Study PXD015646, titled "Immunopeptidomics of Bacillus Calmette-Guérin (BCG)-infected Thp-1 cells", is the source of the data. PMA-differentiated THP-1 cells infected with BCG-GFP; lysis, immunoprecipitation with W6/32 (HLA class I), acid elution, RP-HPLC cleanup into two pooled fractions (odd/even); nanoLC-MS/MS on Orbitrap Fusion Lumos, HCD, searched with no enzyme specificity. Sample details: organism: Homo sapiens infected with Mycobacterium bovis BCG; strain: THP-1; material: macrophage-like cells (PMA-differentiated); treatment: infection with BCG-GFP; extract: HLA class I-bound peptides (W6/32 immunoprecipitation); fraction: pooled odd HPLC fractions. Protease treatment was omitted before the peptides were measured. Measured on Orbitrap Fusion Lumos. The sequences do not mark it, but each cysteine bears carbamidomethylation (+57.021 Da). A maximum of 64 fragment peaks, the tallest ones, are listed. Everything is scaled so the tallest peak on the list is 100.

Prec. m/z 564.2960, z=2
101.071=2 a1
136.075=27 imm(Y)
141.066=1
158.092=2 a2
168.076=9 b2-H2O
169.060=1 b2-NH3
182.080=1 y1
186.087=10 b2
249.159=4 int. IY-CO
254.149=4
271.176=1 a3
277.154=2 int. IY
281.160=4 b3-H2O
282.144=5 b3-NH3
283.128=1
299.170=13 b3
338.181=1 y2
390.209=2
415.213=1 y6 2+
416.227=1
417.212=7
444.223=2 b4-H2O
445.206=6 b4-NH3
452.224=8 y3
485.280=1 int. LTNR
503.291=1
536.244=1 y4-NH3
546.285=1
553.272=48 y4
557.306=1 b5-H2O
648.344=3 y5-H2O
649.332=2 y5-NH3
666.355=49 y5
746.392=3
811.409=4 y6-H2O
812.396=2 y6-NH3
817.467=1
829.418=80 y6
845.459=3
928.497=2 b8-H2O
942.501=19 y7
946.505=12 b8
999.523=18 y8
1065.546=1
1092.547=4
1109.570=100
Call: QGIYLTNRY
Probability: 0.99
Molecular formula: C51H78N14O15
Calculated mass: 1126.5771 Da
Mass error: +0.3 ppm
Matched intensity: 72%
Backbone bonds with an ion: 8 of 8
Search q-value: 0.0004
Residues the ladder does not order: none